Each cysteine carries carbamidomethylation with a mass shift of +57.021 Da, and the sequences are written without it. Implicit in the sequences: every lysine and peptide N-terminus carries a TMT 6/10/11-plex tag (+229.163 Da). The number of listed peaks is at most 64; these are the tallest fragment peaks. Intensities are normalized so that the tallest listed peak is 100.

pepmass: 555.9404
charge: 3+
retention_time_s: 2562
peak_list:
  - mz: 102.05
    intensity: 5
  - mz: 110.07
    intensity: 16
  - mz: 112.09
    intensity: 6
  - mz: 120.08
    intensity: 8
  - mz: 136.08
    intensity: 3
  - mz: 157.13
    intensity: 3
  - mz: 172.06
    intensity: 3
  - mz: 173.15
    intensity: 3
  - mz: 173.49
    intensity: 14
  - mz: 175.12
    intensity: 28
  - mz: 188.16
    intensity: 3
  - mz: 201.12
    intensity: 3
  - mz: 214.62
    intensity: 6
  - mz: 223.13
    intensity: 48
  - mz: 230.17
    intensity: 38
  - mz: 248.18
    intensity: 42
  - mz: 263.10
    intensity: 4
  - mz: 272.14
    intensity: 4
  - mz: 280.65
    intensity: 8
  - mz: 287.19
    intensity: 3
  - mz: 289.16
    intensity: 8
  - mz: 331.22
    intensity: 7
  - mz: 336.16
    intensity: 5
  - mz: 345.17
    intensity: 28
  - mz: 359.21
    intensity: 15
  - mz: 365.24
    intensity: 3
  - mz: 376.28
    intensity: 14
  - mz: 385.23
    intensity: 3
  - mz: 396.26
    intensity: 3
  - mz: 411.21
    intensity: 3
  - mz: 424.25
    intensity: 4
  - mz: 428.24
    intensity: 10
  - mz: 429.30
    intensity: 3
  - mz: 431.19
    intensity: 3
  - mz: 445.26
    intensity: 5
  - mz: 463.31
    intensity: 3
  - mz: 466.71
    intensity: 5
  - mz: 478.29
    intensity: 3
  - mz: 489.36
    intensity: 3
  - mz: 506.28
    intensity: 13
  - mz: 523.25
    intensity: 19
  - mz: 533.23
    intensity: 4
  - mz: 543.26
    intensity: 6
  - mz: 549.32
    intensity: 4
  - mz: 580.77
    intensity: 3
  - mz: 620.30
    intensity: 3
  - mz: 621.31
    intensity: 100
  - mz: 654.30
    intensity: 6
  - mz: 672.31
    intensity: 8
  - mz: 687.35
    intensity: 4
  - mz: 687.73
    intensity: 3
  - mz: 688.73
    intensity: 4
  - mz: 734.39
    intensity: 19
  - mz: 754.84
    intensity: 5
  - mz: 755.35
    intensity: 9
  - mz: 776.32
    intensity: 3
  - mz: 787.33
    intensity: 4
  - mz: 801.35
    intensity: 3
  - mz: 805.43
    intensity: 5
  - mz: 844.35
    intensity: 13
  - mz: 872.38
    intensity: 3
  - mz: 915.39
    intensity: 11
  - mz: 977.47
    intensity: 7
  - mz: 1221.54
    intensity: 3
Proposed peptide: EFDIAGDEDNRR
Confidence: 99%
Precursor error: +2.2 ppm
Stretches of unproven order: G6-D7
Assignments: E immonium = 102.05, R-NH3 immonium = 112.09, F immonium = 120.08, y1 = 175.12, y3-NH3++ = 214.62, y3++ = 223.13, whole tag = 230.17, FD internal = 263.10, y4-NH3++ = 272.14, y4++ = 280.65, y2 = 331.22, y5-H2O++ = 336.16, y5++ = 345.17, b1 = 359.21, y3-NH3 = 428.24, y7++ = 431.19, y3 = 445.26, y8++ = 466.71, a2 = 478.29, b2 = 506.28, y9++ = 523.25, y4-NH3 = 543.26, y10++ = 580.77, b3 = 621.31, y11++ = 654.30, y5-NH3 = 672.31, b4 = 734.39, y6-NH3 = 787.33, b5 = 805.43, y7-NH3 = 844.35, y8-NH3 = 915.39, b7 = 977.47, b9 = 1221.54

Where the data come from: The material is from Sus scrofa domesticus. Sample conditions: strain: Large White; material: myocardial tissue. The proteins had been digested by trypsin. Instrument: Orbitrap Fusion, HCD.